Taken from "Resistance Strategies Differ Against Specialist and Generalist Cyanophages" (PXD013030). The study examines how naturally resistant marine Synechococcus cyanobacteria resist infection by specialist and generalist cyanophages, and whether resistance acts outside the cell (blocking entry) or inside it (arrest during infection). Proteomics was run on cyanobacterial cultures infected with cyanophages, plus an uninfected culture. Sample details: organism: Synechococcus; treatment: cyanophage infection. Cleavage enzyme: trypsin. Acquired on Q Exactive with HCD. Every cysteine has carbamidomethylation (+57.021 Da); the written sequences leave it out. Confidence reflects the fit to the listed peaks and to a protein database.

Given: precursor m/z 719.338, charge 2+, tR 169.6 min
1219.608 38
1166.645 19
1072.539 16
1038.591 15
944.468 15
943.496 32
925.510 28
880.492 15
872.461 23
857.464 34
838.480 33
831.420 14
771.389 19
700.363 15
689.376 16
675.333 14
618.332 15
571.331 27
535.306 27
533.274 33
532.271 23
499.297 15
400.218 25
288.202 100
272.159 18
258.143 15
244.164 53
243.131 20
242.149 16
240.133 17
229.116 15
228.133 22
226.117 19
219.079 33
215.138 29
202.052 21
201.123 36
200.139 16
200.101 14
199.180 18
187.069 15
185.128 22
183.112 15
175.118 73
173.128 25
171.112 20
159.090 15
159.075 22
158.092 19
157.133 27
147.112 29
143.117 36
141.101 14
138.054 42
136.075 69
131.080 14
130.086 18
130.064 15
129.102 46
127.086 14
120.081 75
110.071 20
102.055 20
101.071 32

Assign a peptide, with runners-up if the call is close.
AM(+15.99)FEATAEPWLR - probable

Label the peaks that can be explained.
175.118	y1
288.202	y2
571.331	y4
872.461	y7
943.496	y8
1072.539	y9
1219.608	y10
219.079	b2
158.092	y1-17
102.055	E immonium
120.081	F immonium
159.090	W immonium

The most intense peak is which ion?
The peak at m/z 288.202 is assigned to y2, which represents the last 2 residues (LR), charge 1+.

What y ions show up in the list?
y1, y2, y4, y7, y8, y9 and y10.

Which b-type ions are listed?
b2.